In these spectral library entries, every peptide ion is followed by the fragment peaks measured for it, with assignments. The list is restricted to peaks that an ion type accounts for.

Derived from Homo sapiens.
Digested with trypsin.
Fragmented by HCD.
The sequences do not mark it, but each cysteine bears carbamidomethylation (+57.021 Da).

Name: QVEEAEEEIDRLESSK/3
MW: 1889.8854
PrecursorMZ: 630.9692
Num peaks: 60
101.072 17 a1+
102.056 85 imm. E
129.103 64 y1-H2O+
130.086 30 y1-NH3+
147.113 58 y1+
173.093 22 int. EA-CO
183.076 5 int. EA-H2O
200.140 83 a2+
201.087 35 int. EA
210.124 46 b2-H2O+
211.108 44 b2-NH3+
216.135 11 y2-H2O+
228.134 18 b2+
229.118 4 int. VE
231.097 28 int. EE-CO
234.145 42 y2+
241.082 59 int. EE-H2O
259.093 67 int. EE
312.120 26 int. EEA-H2O
321.177 61 y3+
330.130 19 int. EEA
339.165 19 b3-H2O+
340.150 24 b3-NH3+
360.207 12 y6++
417.720 10 y7++
450.218 12 y4+
459.173 11 int. EEAE
468.210 18 b4-H2O+
469.196 6 b4-NH3+
474.262 23 y8++
538.781 28 y9++
563.305 10 y5+
594.300 15 y10-H2O++
603.304 48 y10++
624.966 100 prec-H2O+++
655.797 6 b11-H2O++
658.820 28 y11-H2O++
667.824 40 y11++
694.342 13 y12-H2O++
703.345 82 y12++
719.408 35 y6+
758.858 23 y13-H2O++
767.862 51 y13++
776.862 20 b13-H2O++
797.336 13 b7-H2O+
817.397 4 y7-NH3+
820.381 5 b14-H2O++
823.381 33 y14-H2O++
832.387 53 y14++
834.430 34 y7+
881.920 4 y15++
926.373 6 b8-H2O+
930.492 6 y8-NH3+
947.513 34 y8+
1058.545 15 y9-H2O+
1076.560 29 y9+
1187.581 4 y10-H2O+
1188.573 13 y10-NH3+
1205.602 27 y10+
1405.680 12 y12+
Conf.: 99%

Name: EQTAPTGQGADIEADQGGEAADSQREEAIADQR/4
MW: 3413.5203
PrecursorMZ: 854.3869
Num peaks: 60
101.071 8 imm. Q
102.055 18 a1+
129.066 10 int. GA
157.134 12 int. AI-CO
159.077 3 int. TG
175.119 7 y1+
185.055 6 int. DS-H2O
185.129 15 int. AI
186.087 3 int. GQ
187.071 10 int. AD
201.088 3 int. EA
201.123 10 int. DI-CO
203.067 3 int. DS
229.118 3 int. DI
240.100 16 b2-H2O+
241.080 4 b2-NH3+
243.133 3 int. IE
244.094 16 int. DQ
256.163 3 int. AIA
258.108 12 b2+
259.091 6 int. EE
286.151 3 y2-NH3+
303.178 100 y2+
315.129 6 int. ADQ
316.112 3 int. EAD
341.146 23 b3-H2O+
359.155 9 b3+
384.189 16 int. PTGQ
412.186 18 b4-H2O+
430.194 11 b4+
441.210 3 int. PTGQG
489.240 4 y4+
512.243 4 int. PTGQGA
651.823 23 y11++
673.364 4 y6+
709.334 8 y12++
744.861 18 y13++
780.376 20 y14++
780.875 22 y14++ iso1
795.369 3 b8-H2O+
813.374 4 b8+
844.892 7 y15++
873.406 22 y16++
893.399 3 y17-NH3++
901.920 64 y17++
957.435 24 y18-NH3++
965.943 25 y18++
995.783 8 y29+++
1023.461 29 y19++
1039.445 4 b11-NH3+
1050.471 3 y20-NH3++
1056.459 18 b11+
1058.976 34 y20++
1114.491 3 y21-H2O++
1114.997 8 y21-NH3++
1123.513 21 y21++
1180.053 3 y22++
1237.560 4 y23++
1301.599 3 y25++
1444.631 3 y28++
Conf.: 99%

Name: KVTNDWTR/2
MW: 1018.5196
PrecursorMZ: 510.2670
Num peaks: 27
158.092 4 y1-NH3+
159.092 4 imm. W
173.129 2 int. VT-CO
175.119 19 y1+
200.176 4 a2+
201.124 2 int. VT
210.160 4 b2-H2O+
211.144 3 b2-NH3+
228.171 7 b2+
259.140 4 y2-NH3+
276.167 3 y2+
331.126 5 int. TND
416.159 3 int. NDW
444.239 3 y3-H2O+
445.219 2 y3-NH3+
462.246 25 y3+
501.753 7 prec-NH3++
517.203 2 int. TNDW
577.272 5 y4+
674.288 3 y5-NH3+
691.316 14 y5+
774.351 4 y6-H2O+
775.336 5 y6-NH3+
792.363 100 y6+
873.418 4 y7-H2O+
874.404 3 y7-NH3+
891.432 50 y7+
Conf.: 99%